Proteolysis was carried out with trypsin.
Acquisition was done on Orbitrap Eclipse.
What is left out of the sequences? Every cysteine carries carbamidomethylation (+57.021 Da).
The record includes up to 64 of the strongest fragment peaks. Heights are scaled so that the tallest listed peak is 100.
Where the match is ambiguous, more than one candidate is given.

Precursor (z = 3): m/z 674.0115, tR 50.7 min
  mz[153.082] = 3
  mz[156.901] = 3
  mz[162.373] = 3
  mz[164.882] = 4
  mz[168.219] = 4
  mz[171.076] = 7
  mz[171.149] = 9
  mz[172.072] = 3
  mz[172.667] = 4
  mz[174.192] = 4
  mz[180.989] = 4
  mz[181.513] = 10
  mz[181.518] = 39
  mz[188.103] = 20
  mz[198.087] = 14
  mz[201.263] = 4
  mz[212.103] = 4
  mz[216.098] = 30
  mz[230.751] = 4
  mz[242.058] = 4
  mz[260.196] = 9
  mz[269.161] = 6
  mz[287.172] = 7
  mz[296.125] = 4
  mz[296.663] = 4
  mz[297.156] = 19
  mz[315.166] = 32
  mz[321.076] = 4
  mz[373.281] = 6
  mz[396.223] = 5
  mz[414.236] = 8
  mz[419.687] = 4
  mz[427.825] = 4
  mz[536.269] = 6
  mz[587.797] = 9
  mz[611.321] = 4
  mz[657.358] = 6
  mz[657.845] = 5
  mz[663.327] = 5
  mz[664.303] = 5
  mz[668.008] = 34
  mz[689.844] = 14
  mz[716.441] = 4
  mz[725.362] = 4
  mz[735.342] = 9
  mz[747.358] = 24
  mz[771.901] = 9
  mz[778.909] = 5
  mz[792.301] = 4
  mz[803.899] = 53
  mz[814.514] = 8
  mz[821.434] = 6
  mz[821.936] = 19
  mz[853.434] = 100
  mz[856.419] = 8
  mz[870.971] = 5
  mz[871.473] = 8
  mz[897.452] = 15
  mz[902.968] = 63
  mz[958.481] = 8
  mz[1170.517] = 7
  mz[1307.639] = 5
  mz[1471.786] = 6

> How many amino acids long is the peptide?
Peptide length = 18 residues.

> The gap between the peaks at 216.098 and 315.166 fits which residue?
Gap of 99.068 observed, consistent with residue mass 99.068 for valine (V).

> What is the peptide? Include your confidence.
NTVVLDACM[+15.9949]ADGRLDLLK 0.99

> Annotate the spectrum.
188.103 (a2), 198.087 (b2-18), 216.098 (b2), 260.196 (y2), 287.172 (a3), 297.156 (b3-18), 315.166 (b3), 373.281 (y3), 396.223 (b4-18), 414.236 (b4), 657.845 (y12-64^2+), 668.008 (p-18^3+), 689.844 (y12^2+), 747.358 (y13^2+), 771.901 (y14-64^2+), 803.899 (y14^2+), 814.514 (y7), 821.434 (y15-64^2+), 853.434 (y15^2+), 870.971 (y16-64^2+), 871.473 (y16-64^2+ isotope), 902.968 (y16^2+), 1307.639 (y11)

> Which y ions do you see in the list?
y2, y3, y7, y11, y12, y13, y14, y15 and y16.

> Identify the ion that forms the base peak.
m/z 853.434: y15^2+, the last 15 residues (VLDACMADGRLDLLK), charge 2+.

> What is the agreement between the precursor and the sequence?
theoretical_mz=674.0116; error=-0.1 ppm.

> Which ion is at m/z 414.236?
The signal at m/z 414.236 is annotated b4: the first 4 residues (NTVV), charge 1+.